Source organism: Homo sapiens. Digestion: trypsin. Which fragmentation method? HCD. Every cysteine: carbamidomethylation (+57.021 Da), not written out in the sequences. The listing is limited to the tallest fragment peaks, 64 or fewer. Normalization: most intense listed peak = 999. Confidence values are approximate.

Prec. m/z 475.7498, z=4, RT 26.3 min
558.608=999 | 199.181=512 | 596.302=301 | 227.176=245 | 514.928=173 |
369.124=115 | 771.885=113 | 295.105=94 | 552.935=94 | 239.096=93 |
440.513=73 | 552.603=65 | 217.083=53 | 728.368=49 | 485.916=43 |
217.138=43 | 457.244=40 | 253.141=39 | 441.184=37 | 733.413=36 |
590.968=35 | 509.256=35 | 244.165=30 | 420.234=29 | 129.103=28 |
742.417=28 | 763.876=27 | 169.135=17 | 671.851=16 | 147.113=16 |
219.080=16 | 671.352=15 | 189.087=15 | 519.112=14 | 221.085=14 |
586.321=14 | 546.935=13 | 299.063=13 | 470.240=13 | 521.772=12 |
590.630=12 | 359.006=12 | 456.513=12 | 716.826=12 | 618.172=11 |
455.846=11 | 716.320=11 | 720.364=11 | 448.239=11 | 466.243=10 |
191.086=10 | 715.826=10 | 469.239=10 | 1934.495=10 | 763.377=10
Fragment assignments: y1 +K (147.113), y2 +P (244.165), y10 2+ (457.244), y11 2+ +E (521.772), y14 2+ +GNK (671.352), y15 2+ +N (728.368), y15 3+ (485.916), y16 2+ +S (771.885), y16 3+ (514.928), y17 3+ +M (558.608), y18 3+ +L (596.302), b2 +LL (227.176), b17 3+ (552.935), y1-H2O (129.103), y10-H2O 2+ (448.239), y16-NH3 2+ (763.377), a2 (199.181), int MS-CO (191.086), int MS (219.080), y14 2+ isotope (671.851)
Ranking:
1) LLMSNGNKEGASGRPGSPK (0.99)
Bond coverage: 9 of 18; Source protein: TNFAIP3-interacting protein 1 (TNIP1, Q15025); Location: 250-268; Organism: Homo sapiens; Precursor neutral mass: 1898.970 Da; Order not fixed by the main ion series: G6-K8, G10-S17